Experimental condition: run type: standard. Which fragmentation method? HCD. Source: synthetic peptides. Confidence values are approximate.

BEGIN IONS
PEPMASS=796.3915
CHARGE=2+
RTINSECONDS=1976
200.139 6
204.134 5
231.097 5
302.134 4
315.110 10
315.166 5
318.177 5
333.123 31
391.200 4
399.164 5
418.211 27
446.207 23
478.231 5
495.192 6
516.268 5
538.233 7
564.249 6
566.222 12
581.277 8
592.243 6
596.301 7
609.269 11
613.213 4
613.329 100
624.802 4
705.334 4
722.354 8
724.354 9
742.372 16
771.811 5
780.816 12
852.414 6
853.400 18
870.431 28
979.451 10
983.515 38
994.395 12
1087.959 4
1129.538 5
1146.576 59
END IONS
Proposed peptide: MSNIYIQEPPTNGK
Confidence: 99%
Molecular formula: C69H110N18O23S
Intensity explained: 81%
Cleavages seen: 8 of 13
What each peak is:
* 204.134 = y2
* 315.110 = b3-H2O
* 315.166 = int. SNI
* 318.177 = y3
* 333.123 = b3
* 391.200 = int. NIY
* 418.211 = a4
* 446.207 = b4
* 478.231 = int. SNIY
* 581.277 = a5
* 592.243 = b5-NH3
* 596.301 = y6-NH3
* 609.269 = b5
* 613.329 = y6
* 722.354 = b6
* 724.354 = y7-H2O
* 742.372 = y7
* 852.414 = y8-H2O
* 853.400 = y8-NH3
* 870.431 = y8
* 979.451 = b8
* 983.515 = y9
* 1146.576 = y10